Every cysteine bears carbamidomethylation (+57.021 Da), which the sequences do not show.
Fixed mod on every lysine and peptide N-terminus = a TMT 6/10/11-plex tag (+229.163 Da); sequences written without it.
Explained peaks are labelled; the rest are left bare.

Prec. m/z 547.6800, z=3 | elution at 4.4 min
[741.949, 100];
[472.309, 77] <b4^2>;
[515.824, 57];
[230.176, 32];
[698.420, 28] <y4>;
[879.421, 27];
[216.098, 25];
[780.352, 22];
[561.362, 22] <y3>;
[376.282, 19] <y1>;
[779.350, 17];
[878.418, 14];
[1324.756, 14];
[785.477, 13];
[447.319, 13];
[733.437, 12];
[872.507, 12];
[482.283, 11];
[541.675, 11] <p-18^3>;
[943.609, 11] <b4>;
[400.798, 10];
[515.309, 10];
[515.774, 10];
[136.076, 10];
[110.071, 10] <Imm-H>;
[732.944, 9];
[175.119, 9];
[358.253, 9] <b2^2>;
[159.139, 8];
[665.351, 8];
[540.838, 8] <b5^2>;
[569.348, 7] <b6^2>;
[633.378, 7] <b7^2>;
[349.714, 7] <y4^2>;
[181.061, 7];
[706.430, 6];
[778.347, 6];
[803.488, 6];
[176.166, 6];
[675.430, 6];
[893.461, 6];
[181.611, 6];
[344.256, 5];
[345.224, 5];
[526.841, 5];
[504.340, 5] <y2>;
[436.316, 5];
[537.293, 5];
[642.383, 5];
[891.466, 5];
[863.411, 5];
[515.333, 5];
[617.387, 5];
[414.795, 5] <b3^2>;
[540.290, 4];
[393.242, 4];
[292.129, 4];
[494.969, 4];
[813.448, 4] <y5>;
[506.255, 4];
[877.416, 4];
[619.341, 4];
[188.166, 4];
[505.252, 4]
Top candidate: KQLDHGQK (confidence 99%)
PTMs: only the fixed ones
Formula: C64[13C]12H128N17[15N]3O19
Mass error: +12.4 ppm
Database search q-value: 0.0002
From protein: ATP synthase subunit alpha (atpA, P0ABB2)
Residues: 419-426
Organism: Escherichia coli
Neutral mass: 1640.018 Da
Order not shown by the fragments: K1-Q2

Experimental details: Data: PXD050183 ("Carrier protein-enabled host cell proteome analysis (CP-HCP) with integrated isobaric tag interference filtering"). Species: Escherichia coli. Conditions of this sample: strain: DH5-alpha; material: cell lysate digest; medium: LB broth. The digest was prepared with trypsin. Instrument: Orbitrap Fusion, HCD.